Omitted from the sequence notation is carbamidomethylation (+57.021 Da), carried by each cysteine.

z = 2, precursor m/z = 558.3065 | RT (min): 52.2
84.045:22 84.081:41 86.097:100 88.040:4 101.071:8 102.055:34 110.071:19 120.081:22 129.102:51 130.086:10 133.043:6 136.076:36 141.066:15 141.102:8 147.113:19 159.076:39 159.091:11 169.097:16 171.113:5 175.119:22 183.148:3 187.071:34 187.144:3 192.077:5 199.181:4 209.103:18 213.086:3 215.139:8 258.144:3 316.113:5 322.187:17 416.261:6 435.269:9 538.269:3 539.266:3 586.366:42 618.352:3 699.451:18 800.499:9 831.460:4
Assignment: ADETLGIQIR
Reliability: high
Modified residues: none; Elemental formula: C47H82N14O17; Matched intensity: 52%; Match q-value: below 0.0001
Peak assignments:
84.045 22 immonium E-H2O
84.081 41 ?
86.097 100 immonium L/I
88.040 4 immonium D
101.071 8 immonium Q
102.055 34 immonium E
110.071 19 ?
120.081 22 ?
129.102 51 ?
130.086 10 ?
133.043 6 ?
136.076 36 ?
141.066 15 ?
141.102 8 ?
147.113 19 ?
159.076 39 a2
159.091 11 ?
169.097 16 ?
171.113 5 internal LG
175.119 22 y1
183.148 3 ?
187.071 34 b2
187.144 3 internal TL-CO
192.077 5 ?
199.181 4 ?
209.103 18 ?
213.086 3 ?
215.139 8 internal TL
258.144 3 ?
316.113 5 b3
322.187 17 ?
416.261 6 y3
435.269 9 ?
538.269 3 ?
539.266 3 ?
586.366 42 y5
618.352 3 ?
699.451 18 y6
800.499 9 y7
831.460 4 ?

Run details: Organism: Arabidopsis thaliana. The sample: strain: Col-0; material: roots; treatment: naphthyl acetic acid; dose: 5 µM; time: 3 days after treatment (17 days growth); medium: 0.3x Murashige and Skoog, 1% sucrose, liquid; extract: anti-GFP co-immunoprecipitation of crosslinked microsomes. The sample was digested using trypsin. The experiment used Q Exactive as its mass spectrometer.